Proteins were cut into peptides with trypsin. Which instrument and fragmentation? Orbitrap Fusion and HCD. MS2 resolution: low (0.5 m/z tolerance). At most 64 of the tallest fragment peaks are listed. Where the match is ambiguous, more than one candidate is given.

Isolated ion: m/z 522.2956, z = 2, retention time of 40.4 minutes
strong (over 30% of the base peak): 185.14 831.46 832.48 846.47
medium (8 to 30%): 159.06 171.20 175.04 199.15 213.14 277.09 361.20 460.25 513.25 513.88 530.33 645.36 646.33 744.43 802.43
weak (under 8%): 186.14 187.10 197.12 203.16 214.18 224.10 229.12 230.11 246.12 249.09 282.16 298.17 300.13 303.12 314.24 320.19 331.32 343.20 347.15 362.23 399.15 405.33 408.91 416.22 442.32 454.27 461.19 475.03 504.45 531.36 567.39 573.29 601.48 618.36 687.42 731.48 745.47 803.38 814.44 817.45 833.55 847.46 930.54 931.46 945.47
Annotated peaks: 175.04 -> y(1) +R; 303.12 -> y(2) +Q; 530.33 -> y(4) +NI; 645.36 -> y(5) +D; 744.43 -> y(6) +V; 831.46 -> y(7) +S; 930.54 -> y(8) +V; 213.14 -> b(2) +LV; 300.13 -> b(3) +S; 814.44 -> y(7)-NH3; 282.16 -> b(3)-H2O; 185.14 -> a(2); 646.33 -> y(5) iso1; 745.47 -> y(6) iso1; 832.48 -> y(7) iso1; 931.46 -> y(8) iso1
Likeliest peptide: LVSVDNIQR (confidence 0.99)
Modified residues: none | Bond coverage: 7 of 8 | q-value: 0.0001 | Neutral mass: 1042.577 Da